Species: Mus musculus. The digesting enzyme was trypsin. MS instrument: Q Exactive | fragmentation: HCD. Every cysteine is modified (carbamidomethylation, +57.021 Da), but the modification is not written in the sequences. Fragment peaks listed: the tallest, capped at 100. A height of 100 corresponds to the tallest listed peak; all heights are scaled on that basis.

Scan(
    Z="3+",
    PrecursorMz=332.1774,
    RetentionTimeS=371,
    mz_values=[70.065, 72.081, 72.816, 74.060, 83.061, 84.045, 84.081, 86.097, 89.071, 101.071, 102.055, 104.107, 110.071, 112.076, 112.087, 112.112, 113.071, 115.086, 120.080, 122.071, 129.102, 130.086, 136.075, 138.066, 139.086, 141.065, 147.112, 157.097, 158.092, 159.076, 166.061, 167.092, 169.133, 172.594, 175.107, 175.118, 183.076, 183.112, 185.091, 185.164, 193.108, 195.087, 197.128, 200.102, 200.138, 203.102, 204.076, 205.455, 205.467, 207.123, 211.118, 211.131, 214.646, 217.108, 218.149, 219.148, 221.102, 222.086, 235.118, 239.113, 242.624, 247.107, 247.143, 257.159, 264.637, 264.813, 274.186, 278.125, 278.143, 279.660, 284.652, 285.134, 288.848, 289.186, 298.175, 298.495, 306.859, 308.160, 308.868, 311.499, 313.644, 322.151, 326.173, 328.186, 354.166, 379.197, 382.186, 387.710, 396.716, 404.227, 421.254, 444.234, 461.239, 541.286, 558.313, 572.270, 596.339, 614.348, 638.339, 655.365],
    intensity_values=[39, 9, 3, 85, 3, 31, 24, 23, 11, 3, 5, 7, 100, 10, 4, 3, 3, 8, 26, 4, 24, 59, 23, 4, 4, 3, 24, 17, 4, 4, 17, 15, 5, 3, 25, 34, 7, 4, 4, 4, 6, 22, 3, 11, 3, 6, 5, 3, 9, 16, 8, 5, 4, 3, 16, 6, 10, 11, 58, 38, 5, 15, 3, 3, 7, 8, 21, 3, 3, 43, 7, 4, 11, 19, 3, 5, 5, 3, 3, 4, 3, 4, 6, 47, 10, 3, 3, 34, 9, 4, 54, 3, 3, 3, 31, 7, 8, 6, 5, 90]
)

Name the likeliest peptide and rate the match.
TTHPHFVR
Assignment confidence: 99%

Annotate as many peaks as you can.
immonium P = 70.065; immonium V = 72.081; a_1 = 74.060; immonium H = 110.071; immonium R-NH3 = 112.087; immonium F = 120.080; y_1-NH3 = 158.092; a_2 = 175.107; y_1 = 175.118; b_2-H2O = 185.091; b_2 = 203.102; internal-HP-CO = 207.123; internal-TH-CO = 211.118; y_3++ = 211.131; internal-FV-CO = 219.148; internal-TH-H2O = 221.102; internal-HP = 235.118; internal-TH = 239.113; internal-FV = 247.143; y_2-NH3 = 257.159; y_6+++ = 264.813; y_2 = 274.186; y_4++ = 279.660; internal-HF = 285.134; y_7+++ = 298.495; b_3-H2O = 322.151; parent-H2O+++ = 326.173; y_5++ = 328.186; internal-PHF = 382.186; y_6++ = 396.716; y_3-NH3 = 404.227; y_3 = 421.254; y_4-NH3 = 541.286; y_4 = 558.313; y_5-NH3 = 638.339; y_5 = 655.365